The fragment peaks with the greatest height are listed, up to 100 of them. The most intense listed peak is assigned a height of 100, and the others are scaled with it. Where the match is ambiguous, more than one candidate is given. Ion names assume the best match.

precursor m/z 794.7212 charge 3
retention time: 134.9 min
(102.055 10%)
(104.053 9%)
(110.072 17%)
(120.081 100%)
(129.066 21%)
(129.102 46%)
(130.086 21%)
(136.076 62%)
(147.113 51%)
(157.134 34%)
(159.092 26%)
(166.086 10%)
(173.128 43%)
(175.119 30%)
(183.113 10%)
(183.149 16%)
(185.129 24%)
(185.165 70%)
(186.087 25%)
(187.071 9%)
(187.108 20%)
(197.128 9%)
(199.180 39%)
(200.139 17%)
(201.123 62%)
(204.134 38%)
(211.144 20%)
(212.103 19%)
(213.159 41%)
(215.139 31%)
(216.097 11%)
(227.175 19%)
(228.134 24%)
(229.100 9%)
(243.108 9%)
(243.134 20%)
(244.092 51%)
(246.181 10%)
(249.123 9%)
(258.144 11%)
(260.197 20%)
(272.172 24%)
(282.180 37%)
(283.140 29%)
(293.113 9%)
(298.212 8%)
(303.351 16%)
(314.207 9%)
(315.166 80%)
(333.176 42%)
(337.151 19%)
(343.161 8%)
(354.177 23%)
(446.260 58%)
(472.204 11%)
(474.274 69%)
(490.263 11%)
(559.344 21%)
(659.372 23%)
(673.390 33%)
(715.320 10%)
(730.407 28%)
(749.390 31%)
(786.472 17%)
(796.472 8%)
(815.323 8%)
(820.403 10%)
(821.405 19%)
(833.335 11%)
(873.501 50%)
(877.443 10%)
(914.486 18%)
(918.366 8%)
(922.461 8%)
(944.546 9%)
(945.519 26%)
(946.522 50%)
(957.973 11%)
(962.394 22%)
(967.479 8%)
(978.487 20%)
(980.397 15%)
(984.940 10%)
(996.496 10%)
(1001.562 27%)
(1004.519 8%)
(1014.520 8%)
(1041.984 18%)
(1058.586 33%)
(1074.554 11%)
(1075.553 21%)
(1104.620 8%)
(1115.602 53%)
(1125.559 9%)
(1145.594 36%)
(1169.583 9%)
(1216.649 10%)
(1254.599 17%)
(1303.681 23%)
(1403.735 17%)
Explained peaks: [(147.113, "y1 +K"), (204.134, "y2 +G"), (333.176, "y3 +E"), (446.260, "y4 +I"), (559.344, "y5 +L"), (673.390, "y6 +N"), (786.472, "y7 +L"), (873.501, "y8 +S"), (944.546, "y9 +A"), (1001.562, "y10 +G"), (1058.586, "y11 +G"), (1115.602, "y12 +G"), (1216.649, "y13 +T"), (1303.681, "y14 +S"), (129.066, "b2 +AG"), (244.092, "b3 +D"), (343.161, "b4 +V"), (472.204, "b5 +E"), (833.335, "b8 +EMT"), (980.397, "b9 +F"), (129.102, "y1-18"), (130.086, "y1-17"), (187.108, "y2-17"), (315.166, "y3-18"), (815.323, "b8-18"), (962.394, "b9-18"), (216.097, "a3"), (186.087, "internal GGA"), (243.108, "internal GGGA"), (102.055, "immonium E"), (104.053, "immonium M"), (120.081, "immonium F")]
Ranking:
1. AGDVEEMTFVSTGGGASLNLIEGK [moderate]
2. AGDVEEMTFVSTGGGASLNLLEGK [very low]
The sequence fits with Ile and with Leu.

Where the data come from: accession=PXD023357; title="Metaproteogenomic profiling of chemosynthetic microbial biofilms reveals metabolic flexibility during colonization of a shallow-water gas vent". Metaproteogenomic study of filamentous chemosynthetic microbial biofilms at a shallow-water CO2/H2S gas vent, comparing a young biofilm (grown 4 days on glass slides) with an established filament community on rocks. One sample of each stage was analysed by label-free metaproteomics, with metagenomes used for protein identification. Recorded for this sample: organism: microbial mat metagenome (Epsilon- and Gammaproteobacteria); material: filamentous microbial biofilm; setting: shallow-water marine gas vent, about 3 m depth; extract: total protein, Laemmli buffer and urea, in-gel trypsin digest; method: label-free nanoLC-MS/MS, C18, Q Exactive HF, data-dependent acquisition. Proteolysis was carried out with trypsin.